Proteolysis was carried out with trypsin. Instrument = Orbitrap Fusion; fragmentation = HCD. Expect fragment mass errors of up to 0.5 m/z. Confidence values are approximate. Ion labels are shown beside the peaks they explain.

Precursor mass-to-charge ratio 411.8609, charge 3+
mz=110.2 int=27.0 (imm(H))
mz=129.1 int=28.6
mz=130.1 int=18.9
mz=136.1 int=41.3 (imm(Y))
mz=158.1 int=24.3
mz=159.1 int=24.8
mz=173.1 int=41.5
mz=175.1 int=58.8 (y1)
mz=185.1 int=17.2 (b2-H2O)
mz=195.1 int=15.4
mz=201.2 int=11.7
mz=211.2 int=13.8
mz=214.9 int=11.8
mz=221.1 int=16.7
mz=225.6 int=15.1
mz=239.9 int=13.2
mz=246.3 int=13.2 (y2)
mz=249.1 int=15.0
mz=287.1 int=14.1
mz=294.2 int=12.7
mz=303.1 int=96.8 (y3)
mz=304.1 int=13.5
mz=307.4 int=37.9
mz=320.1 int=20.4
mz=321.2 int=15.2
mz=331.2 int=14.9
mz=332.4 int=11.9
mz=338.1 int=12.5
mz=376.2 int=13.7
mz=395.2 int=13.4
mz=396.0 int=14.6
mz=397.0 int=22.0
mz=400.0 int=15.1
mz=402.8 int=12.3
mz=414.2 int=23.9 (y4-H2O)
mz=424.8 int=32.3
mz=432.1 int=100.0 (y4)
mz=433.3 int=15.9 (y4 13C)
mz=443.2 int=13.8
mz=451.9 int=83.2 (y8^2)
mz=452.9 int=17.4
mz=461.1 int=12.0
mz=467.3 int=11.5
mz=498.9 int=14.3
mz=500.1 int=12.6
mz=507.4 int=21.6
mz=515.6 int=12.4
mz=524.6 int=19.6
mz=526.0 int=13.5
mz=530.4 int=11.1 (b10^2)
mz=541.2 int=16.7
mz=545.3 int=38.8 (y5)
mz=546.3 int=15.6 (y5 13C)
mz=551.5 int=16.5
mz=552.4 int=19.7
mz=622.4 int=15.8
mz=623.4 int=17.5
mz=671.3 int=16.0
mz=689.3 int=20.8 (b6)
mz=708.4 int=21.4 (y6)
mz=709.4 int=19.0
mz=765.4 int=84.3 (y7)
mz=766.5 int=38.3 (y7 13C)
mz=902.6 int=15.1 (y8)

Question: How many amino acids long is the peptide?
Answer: It contains 11 residues.

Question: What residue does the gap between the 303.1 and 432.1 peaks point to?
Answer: The observed gap, 129.0, agrees with the residue mass of glutamate (E), 129.0.

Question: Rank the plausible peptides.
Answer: MAEHGYLEGAR
Confidence in the match: very high, 99%
Other contenders: none close

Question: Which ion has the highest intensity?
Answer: The peak at m/z 432.1 is y4: the last 4 residues (EGAR), charge 1+.

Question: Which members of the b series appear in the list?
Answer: b6 and b10.

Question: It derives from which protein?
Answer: Poly(3-hydroxyalkanoate) polymerase (phaC, P52070), residues 396 to 406; it is shared, with other genes numbering 1.

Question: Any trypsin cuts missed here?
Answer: The peptide contains none.